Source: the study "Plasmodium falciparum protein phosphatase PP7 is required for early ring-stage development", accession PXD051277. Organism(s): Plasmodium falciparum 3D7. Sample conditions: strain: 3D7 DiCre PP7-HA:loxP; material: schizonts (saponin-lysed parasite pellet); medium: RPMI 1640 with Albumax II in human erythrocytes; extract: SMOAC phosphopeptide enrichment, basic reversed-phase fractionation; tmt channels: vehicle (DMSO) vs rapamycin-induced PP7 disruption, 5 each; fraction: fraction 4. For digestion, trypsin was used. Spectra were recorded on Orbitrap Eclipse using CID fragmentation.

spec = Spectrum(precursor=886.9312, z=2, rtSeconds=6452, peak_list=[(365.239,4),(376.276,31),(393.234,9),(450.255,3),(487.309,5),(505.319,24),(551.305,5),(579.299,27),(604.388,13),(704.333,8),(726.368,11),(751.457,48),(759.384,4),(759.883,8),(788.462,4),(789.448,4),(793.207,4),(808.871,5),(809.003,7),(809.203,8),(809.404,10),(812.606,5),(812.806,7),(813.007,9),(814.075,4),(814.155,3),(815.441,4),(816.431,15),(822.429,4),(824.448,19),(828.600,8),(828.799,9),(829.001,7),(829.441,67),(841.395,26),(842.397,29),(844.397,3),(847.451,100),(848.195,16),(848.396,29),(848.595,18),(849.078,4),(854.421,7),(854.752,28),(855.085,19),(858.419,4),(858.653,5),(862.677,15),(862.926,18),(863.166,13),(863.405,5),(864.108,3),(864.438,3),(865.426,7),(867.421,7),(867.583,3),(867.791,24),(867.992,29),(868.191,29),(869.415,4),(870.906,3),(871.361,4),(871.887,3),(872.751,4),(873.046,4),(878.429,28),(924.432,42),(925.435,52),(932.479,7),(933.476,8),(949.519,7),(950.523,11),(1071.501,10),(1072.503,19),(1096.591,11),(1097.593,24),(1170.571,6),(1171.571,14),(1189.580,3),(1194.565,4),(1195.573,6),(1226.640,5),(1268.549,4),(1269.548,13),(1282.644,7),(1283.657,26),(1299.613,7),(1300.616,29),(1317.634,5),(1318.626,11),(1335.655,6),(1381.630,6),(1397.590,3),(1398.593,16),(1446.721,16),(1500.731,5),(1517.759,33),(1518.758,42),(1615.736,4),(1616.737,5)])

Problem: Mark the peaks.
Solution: 376.276 (y1 +K(tmt)), 505.319 (y2 +E), 604.388 (y3 +V), 751.457 (y4 +F), 932.479 (y5 +T(ph)), 1194.565 (y7 +FD), 393.234 (b1 +(tmt)-Y), 450.255 (b2 +G), 579.299 (b3 +E), 726.368 (b4 +F), 841.395 (b5 +D), 1268.549 (b8 +T(ph)FV), 1397.590 (b9 +E), 487.309 (y2-18), 949.519 (y6-98), 1096.591 (y7-98), 1282.644 (y9-98), 924.432 (b6-98), 1071.501 (b7-98), 1170.571 (b8-98), 1299.613 (b9-98), 365.239 (a1), 551.305 (a3)

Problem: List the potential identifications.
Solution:
#1 (tmt)-YGEFDT(ph)FVEK(tmt) 99%